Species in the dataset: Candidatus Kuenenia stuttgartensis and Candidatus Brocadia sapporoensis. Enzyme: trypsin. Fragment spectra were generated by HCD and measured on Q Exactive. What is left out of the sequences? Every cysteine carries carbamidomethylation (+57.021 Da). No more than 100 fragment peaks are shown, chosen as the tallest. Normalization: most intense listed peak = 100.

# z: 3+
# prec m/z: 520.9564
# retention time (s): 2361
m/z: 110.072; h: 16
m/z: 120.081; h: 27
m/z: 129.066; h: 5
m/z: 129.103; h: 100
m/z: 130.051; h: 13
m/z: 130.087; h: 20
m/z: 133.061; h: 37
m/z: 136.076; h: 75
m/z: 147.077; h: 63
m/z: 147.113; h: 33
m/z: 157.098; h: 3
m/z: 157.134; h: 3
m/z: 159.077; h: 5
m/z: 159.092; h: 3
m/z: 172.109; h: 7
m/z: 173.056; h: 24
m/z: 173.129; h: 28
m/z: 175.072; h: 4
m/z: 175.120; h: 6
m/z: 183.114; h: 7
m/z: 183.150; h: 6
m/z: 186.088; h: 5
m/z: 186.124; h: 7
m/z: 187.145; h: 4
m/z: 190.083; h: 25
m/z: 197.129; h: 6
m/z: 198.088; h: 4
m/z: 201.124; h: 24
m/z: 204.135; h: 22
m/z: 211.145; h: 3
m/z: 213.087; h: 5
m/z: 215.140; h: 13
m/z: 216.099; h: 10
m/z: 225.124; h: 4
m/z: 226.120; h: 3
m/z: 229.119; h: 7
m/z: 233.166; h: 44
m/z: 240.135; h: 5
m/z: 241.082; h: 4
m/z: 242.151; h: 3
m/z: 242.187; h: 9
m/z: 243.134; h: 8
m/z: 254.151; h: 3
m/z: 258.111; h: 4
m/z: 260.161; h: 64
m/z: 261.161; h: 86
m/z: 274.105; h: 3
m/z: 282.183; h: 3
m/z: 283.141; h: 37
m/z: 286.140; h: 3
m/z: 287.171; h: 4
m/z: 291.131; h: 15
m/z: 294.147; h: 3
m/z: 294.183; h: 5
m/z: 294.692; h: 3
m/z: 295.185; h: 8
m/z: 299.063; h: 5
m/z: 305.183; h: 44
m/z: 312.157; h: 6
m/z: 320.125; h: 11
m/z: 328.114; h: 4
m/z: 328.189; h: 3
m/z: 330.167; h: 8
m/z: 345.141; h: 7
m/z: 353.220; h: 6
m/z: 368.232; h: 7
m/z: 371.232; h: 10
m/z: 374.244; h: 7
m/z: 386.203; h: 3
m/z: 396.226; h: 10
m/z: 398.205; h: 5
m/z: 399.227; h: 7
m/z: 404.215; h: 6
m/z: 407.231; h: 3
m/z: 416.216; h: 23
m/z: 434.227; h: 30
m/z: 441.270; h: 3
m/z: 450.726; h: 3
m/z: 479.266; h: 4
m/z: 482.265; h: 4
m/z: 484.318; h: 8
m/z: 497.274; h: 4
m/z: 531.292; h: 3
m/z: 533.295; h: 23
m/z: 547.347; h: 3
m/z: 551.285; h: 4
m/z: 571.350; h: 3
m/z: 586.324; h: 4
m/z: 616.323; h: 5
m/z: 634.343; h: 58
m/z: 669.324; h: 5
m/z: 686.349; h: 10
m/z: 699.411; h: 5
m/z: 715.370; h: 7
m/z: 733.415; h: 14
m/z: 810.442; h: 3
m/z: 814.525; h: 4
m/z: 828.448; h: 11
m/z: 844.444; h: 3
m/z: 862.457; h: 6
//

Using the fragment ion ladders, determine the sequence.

Precursor m/z = 520.9564, charge = 3+, neutral mass = 1559.847 Da.

The y series goes from the C-terminus, and its starting value is water plus a proton (19.018):
y1 147.113: +128.095 = K
y2 204.135: +57.022 = G
y3 305.183: +101.048 = T
y4 434.227: +129.044 = E
y5 533.295: +99.068 = V
y6 634.343: +101.048 = T
y7 733.415: +99.072 = V
y8 862.457: +129.042 = E
Remainder from the last y ion to MH+: 698.40 = an unresolved gap

We read the b series from the N-terminus, starting from a proton (1.007):
b2 242.187: +241.180 = a gap that fits K + L/I (order open)
b3 371.232: +129.045 = E
b4 484.318: +113.086 = L/I
b5 571.350: +87.032 = S
b6 699.411: +128.061 = Q
b7 828.448: +129.037 = E

Partial sequence: <241.180>ELSQEVTVETGK. Each L may be isoleucine.

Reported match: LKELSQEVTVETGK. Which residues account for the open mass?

LK accounts for the 241.180 gap (calc. 241.179).
Peptide mass: 1559.841 Da (calculated).

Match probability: 99%
Annotated peaks: 147.113 is y1, 204.135 is y2, 305.183 is y3, 434.227 is y4, 533.295 is y5, 634.343 is y6, 733.415 is y7, 862.457 is y8, 242.187 is b2, 371.232 is b3, 484.318 is b4, 571.350 is b5, 699.411 is b6, 828.448 is b7, 129.103 is y1-H2O, 130.087 is y1-NH3, 186.124 is y2-H2O, 287.171 is y3-H2O, 416.216 is y4-H2O, 844.444 is y8-H2O, 353.220 is b3-H2O, 810.442 is b7-H2O, 312.157 is int. ELS-H2O, 330.167 is int. ELS, 345.141 is int. SQE